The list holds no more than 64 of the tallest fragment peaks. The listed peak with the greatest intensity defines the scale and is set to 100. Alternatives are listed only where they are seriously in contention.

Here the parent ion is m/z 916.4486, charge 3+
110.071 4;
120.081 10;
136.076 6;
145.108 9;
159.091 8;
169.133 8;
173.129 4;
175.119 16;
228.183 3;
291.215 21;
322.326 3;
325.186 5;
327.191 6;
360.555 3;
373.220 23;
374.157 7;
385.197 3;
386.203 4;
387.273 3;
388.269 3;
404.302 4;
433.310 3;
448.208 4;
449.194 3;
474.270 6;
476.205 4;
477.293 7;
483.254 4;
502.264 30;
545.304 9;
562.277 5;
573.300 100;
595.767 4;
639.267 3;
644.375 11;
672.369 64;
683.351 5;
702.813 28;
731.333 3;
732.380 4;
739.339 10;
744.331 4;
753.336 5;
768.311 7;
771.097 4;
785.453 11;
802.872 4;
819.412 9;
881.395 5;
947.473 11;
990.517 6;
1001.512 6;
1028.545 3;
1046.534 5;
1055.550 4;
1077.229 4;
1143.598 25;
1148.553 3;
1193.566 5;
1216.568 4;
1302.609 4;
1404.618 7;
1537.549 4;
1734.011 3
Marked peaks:
mz,ion
175.119,y1 +R
449.194,y3 +C(+57.02)N
562.277,y4 +L
732.380,y6 +AV
819.412,y7 +S
947.473,y8 +Q
1046.534,y9 +V
1143.598,y10 +P
672.369,y12^2 +TV
990.517,y18^2
1216.568,y21^2 +C(+57.02)YE
476.205,b3 +(+144.10)-GNC(+57.02)
639.267,b4 +Y
768.311,b5 +E
881.395,b6 +L
1404.618,b11
1028.545,y9-H2O
448.208,a3
325.186,int PVQ
386.203,int VQSA
483.254,int PVQSA
136.076,Imm-Y
145.108,intact tag
Likeliest peptide: (+144.10)-GNC(+57.02)YELVSTVDTVPVQSAVLC(+57.02)NR plus a sodium ion in place of a proton (+21.982 Da), site not determined
Conf.: 90%
Runners-up: none found
Species: Mus musculus

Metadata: The sample derives from Mus musculus. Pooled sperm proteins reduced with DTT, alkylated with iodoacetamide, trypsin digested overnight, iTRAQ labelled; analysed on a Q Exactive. Digestion: trypsin. Recorded on Q Exactive.